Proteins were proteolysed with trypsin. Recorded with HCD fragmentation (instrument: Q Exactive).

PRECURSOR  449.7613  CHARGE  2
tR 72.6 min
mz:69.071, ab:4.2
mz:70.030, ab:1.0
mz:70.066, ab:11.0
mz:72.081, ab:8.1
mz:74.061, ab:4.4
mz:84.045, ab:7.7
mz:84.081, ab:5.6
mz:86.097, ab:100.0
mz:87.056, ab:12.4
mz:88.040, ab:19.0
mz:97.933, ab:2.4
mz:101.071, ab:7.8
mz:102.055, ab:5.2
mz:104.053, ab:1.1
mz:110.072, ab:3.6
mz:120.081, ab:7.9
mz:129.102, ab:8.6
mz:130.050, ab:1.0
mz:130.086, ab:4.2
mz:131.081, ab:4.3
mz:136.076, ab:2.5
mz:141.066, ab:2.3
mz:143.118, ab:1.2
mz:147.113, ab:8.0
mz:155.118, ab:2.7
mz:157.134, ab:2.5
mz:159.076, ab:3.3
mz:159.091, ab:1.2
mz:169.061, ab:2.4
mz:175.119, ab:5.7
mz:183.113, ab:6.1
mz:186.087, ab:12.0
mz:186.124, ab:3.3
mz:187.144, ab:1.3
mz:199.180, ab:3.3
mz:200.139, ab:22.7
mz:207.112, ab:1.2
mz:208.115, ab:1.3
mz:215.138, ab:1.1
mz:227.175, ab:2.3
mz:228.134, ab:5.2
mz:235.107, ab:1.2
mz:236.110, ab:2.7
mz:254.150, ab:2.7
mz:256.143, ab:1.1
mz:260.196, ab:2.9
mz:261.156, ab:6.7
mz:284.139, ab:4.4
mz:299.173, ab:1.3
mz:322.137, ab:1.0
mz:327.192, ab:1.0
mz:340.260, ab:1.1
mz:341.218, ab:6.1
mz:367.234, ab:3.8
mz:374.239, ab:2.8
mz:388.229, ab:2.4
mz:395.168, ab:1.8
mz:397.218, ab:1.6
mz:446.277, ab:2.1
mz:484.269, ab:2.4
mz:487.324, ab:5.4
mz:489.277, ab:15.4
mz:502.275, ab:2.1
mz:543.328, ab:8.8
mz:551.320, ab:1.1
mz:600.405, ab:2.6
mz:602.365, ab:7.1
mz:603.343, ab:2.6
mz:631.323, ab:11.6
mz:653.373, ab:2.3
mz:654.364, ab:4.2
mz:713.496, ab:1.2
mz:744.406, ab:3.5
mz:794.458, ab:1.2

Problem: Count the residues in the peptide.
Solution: A total of 7 residues.

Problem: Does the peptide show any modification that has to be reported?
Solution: No, nothing to report.

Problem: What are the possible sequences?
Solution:
* NLQPWLK (prob. 0.95)

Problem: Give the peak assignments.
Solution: 147.113 [y1], 260.196 [y2], 446.277 [y3], 543.328 [y4], 228.134 [b2], 129.102 [y1-H2O], 130.086 [y1-NH3], 654.364 [y5-NH3], 87.056 [a1], 200.139 [a2], 256.143 [int. PW-CO], 284.139 [int. PW], 70.066 [imm P], 84.045 [imm Q-NH3], 84.081 [imm K-NH3], 86.097 [imm L/I], 101.071 [imm Q], 159.091 [imm W]

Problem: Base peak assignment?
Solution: The ion observed at m/z 86.097 is imm L/I. It represents the immonium ion of leucine or isoleucine.